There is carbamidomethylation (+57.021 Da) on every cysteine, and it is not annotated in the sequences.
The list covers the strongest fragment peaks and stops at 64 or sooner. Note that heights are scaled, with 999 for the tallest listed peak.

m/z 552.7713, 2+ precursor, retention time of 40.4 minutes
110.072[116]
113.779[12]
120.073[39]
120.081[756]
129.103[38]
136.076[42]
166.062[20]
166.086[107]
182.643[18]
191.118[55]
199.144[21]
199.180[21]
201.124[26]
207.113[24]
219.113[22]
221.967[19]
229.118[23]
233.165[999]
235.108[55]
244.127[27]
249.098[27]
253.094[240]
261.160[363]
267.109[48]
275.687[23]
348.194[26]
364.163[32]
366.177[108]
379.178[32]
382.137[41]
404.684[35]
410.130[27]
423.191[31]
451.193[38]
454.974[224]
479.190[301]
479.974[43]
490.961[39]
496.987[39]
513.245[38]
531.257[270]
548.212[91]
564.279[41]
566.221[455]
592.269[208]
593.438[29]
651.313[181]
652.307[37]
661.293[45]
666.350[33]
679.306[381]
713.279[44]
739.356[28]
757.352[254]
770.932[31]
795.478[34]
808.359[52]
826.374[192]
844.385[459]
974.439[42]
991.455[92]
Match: IFHDLDMLT
ID confidence: moderate
Neutral mass: 1103.528 Da
Fragment matches: imm H at 110.072 | imm F at 120.081 | internal DL-CO at 201.124 | internal DL at 229.118 | a2 at 233.165 | internal HD at 253.094 | b2 at 261.160 | internal HDL at 366.177 | b4 at 513.245 | y7-H2O at 826.374 | y7 at 844.385 | y8 at 991.455

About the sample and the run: This one is from Homo sapiens. MS/MS fragmentation: HCD.